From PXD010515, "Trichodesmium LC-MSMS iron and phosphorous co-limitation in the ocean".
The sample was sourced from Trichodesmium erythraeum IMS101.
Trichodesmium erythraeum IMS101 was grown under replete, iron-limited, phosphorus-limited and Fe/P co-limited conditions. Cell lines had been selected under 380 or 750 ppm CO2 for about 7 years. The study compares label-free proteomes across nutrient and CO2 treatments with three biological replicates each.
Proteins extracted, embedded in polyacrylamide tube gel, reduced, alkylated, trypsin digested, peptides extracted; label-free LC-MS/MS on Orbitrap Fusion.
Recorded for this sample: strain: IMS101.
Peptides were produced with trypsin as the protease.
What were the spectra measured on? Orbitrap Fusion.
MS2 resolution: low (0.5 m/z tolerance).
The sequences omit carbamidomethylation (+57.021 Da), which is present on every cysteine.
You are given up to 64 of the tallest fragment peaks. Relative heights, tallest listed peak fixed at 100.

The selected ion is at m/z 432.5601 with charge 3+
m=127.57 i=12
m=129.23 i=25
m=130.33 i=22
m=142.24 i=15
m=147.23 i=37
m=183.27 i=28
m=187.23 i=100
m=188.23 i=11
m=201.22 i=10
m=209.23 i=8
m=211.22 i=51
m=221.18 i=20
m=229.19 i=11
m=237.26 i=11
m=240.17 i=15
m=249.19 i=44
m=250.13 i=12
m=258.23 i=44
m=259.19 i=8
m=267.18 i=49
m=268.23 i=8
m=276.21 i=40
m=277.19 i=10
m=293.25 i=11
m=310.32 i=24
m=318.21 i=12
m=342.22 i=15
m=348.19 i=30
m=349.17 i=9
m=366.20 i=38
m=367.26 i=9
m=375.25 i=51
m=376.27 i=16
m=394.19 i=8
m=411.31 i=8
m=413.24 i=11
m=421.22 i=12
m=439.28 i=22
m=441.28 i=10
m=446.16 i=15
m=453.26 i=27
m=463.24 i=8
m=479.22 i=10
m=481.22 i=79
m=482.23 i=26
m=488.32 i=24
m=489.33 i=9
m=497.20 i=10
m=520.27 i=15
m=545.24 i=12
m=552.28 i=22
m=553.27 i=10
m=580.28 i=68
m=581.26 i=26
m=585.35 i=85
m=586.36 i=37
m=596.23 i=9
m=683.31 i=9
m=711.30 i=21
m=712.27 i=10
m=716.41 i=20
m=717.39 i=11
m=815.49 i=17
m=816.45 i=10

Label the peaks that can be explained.
ion	m/z
a2	187.23
y5	585.35
b4	481.22
b5	580.28
y3	375.25
y2	276.21
y5+i	586.36
y1	147.23
b4+i	482.23
b5+i	581.26
y4	488.32
b6	711.30
y6	716.41
y7	815.49
y3+i	376.27
y6+i	717.39
y5²⁺	293.25
b6+i	712.27
y7+i	816.45
y4+i	489.33
b4-H2O	463.24

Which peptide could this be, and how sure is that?
DVEHVMPLVEK - 99%

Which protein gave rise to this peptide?
Inorganic pyrophosphatase (ppa, Q115M1), residues 153 to 163.

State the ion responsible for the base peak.
The peak at m/z 187.23 belongs to a2, i.e. the first 2 residues (DV), charge 1+, minus CO.

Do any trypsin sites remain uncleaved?
It has none.

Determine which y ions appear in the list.
y1, y2, y3, y4, y5, y6 and y7.